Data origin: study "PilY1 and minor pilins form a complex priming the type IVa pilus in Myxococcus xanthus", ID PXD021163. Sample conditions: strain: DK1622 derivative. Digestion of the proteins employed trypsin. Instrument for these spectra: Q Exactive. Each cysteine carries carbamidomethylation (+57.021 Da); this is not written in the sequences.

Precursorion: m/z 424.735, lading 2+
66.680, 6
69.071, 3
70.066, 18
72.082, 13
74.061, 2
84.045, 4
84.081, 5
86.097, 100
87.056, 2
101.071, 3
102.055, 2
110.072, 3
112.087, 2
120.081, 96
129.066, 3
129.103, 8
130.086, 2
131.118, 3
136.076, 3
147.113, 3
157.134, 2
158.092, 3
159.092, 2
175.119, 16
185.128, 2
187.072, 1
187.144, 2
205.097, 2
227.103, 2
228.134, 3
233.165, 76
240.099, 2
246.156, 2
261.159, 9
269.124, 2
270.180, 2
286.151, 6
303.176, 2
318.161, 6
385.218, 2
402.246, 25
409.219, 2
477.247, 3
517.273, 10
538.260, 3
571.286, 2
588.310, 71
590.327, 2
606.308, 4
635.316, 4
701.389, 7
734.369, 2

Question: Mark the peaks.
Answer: 175.119 -> y1 +R | 303.176 -> y2 +Q | 402.246 -> y3 +V | 517.273 -> y4 +D | 588.310 -> y5 +A | 701.389 -> y6 +I | 261.159 -> b2 +FI | 158.092 -> y1-NH3 | 286.151 -> y2-NH3 | 385.218 -> y3-NH3 | 571.286 -> y5-NH3 | 233.165 -> a2 | 157.134 -> int IA-CO | 185.128 -> int IA | 187.072 -> int AD | 228.134 -> int VQ | 72.082 -> imm. V | 84.045 -> imm. Q-NH3 | 86.097 -> imm. L/I | 101.071 -> imm. Q | 112.087 -> imm. R-NH3 | 120.081 -> imm. F

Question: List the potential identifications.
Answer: {"FIADVQR": 0.99}